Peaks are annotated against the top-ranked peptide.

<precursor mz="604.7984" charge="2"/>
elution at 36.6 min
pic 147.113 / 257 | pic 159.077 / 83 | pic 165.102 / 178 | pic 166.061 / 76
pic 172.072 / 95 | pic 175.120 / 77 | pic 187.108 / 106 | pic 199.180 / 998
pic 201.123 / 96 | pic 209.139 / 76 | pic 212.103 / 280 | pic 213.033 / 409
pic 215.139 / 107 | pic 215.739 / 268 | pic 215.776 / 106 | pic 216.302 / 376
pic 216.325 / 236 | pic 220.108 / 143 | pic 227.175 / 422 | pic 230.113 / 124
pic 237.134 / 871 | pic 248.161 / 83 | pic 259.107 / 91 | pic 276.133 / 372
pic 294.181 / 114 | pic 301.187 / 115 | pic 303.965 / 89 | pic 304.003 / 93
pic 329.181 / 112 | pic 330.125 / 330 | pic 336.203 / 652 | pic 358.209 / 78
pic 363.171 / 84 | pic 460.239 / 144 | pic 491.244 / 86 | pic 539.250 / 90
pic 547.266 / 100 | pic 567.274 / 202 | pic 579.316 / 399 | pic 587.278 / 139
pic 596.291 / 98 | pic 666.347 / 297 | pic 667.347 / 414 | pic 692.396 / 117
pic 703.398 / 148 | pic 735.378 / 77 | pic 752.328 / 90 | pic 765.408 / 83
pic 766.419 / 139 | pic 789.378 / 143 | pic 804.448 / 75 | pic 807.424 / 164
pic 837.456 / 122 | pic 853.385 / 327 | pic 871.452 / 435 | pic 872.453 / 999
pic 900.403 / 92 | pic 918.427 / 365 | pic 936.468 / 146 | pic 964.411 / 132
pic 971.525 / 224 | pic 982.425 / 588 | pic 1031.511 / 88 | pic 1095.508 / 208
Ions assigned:
- y1, 147.113
- a2, 199.180
- b2, 227.175
- y4-CH4SO, 460.239
- y9-H2O++, 539.250
- precursor-NH3++, 596.291
- b6-H2O, 667.347
- y6, 752.328
- y7-CH4SO, 789.378
- y7, 853.385
- y8-CH4SO, 918.427
- y8-H2O, 964.411
- y8, 982.425
- y9-CH4SO, 1031.511
- y9, 1095.508
Rank 1: ILETMPM[Oxidation]TEK
How sure: about even, 55%
Alternatives: ILETM[Oxidation]PMTEK - about even, 45%
The doubt is over which residue is modified.
Taxon: Bos taurus

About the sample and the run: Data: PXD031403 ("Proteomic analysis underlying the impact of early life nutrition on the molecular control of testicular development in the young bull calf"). Species sampled: Bos taurus. Sample conditions: material: testes parenchyma. The enzyme used for digestion was trypsin. Data were collected with HCD fragmentation on Q Exactive.